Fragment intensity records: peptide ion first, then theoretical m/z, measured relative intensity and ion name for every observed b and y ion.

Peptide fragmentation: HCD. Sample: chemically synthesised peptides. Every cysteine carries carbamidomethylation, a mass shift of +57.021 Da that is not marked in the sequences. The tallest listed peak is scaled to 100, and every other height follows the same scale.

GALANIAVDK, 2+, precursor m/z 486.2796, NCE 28
pic 129.066 / 9 [b2+]
pic 147.113 / 11 [y1+]
pic 242.150 / 29 [b3+]
pic 262.140 / 15 [y2+]
pic 313.187 / 5 [b4+]
pic 361.208 / 11 [y3+]
pic 422.250 / 12 [y8++]
pic 427.230 / 2 [b5+]
pic 432.245 / 26 [y4+]
pic 540.314 / 2 [b6+]
pic 545.329 / 15 [y5+]
pic 659.372 / 61 [y6+]
pic 730.409 / 100 [y7+]
pic 843.493 / 27 [y8+]

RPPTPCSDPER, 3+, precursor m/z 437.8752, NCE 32
pic 175.119 / 19 [y1+]
pic 201.111 / 7 [y3++]
pic 254.161 / 39 [b2+]
pic 304.162 / 3 [y2+]
pic 351.214 / 2 [b3+]
pic 355.176 / 1 [b6++]
pic 401.214 / 100 [y3+]
pic 430.682 / 14 [y7++]
pic 452.262 / 60 [b4+]
pic 516.241 / 6 [y4+]
pic 603.273 / 27 [y5+]
pic 709.345 / 2 [b6+]
pic 763.304 / 18 [y6+]
pic 860.357 / 16 [y7+]
pic 911.404 / 1 [b8+]

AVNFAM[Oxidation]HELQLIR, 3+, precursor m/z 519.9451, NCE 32
pic 171.113 / 45 [b2+]
pic 175.119 / 26 [y1+]
pic 285.156 / 14 [b3+]
pic 288.203 / 10 [y2+]
pic 401.287 / 17 [y3+]
pic 432.224 / 2 [b4+]
pic 454.769 / 43 [y7++]
pic 528.287 / 24 [y8++]
pic 529.346 / 23 [y4+]
pic 563.805 / 49 [y9++]
pic 637.340 / 45 [y10++]
pic 642.430 / 38 [y5+]
pic 694.361 / 100 [y11++]
pic 743.895 / 6 [y12++]
pic 771.472 / 42 [y6+]
pic 908.531 / 57 [y7+]
pic 1055.567 / 11 [y8+]
pic 1126.604 / 10 [y9+]

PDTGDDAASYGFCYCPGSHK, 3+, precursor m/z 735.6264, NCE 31
pic 147.113 / 9 [y1+]
pic 213.087 / 24 [b2+]
pic 263.143 / 2 [y5++]
pic 284.172 / 11 [y2+]
pic 314.135 / 11 [b3+]
pic 343.158 / 4 [y6++]
pic 371.204 / 8 [y3+]
pic 428.225 / 11 [y4+]
pic 486.183 / 21 [b5+]
pic 504.705 / 16 [y8++]
pic 525.278 / 100 [y5+]
pic 578.239 / 8 [y9++]
pic 601.210 / 22 [b6+]
pic 606.750 / 10 [y10++]
pic 672.247 / 18 [b7+]
pic 685.309 / 38 [y6+]
pic 688.282 / 4 [y11++]
pic 743.284 / 17 [b8+]
pic 830.316 / 19 [b9+]
pic 848.372 / 50 [y7+]
pic 1008.403 / 50 [y8+]
pic 1050.401 / 13 [b11+]
pic 1155.471 / 20 [y9+]
pic 1212.492 / 49 [y10+]
pic 1375.556 / 13 [y11+]
pic 1462.588 / 12 [y12+]